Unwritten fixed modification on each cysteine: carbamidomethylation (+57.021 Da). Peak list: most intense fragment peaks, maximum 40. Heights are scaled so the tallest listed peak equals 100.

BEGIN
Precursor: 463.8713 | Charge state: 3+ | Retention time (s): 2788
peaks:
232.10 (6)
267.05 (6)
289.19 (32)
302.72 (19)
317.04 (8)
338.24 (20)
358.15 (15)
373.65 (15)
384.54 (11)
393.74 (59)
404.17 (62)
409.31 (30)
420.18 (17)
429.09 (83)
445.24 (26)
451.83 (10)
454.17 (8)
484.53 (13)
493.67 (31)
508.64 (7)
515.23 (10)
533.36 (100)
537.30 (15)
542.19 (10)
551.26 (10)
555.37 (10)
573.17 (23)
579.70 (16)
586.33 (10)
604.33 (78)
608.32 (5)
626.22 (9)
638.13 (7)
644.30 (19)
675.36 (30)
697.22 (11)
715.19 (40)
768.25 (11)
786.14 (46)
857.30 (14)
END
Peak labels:
232.10 → y2
289.19 → y3
404.17 → y4
533.36 → y5
267.05 → y5^2
604.33 → y6
302.72 → y6^2
675.36 → y7
338.24 → y7^2
373.65 → y8^2
409.31 → y9^2
508.64 → y12^2
537.30 → y13^2
638.13 → y15^2
317.04 → b4
445.24 → b6
573.17 → b8
644.30 → b9
715.19 → b10
358.15 → b10^2
786.14 → b11
393.74 → b11^2
857.30 → b12
429.09 → b12^2
493.67 → b13^2
551.26 → b14^2
579.70 → b15^2
608.32 → b16^2
515.23 → y5-H2O
586.33 → y6-H2O
626.22 → b9-H2O
420.18 → b12-H2O^2
542.19 → b14-H2O^2
Peptide call: GGDSGAGAAAAAEDGGR
Conf.: very strong
Other contenders: n/a
Mods: none; Precursor mass error: +0.3 ppm; Share of listed intensity explained: 92%; Bond coverage: 13 of 16; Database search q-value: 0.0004; Species: Trichonephila clavipes; Order not shown by the fragments: D3-S4, G7-A8

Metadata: The material is from Trichonephila clavipes. Sample details: material: dragline silk. The digesting enzyme was trypsin. Acquisition instrument: LTQ Orbitrap. Fragment m/z values are accurate only to about 0.5.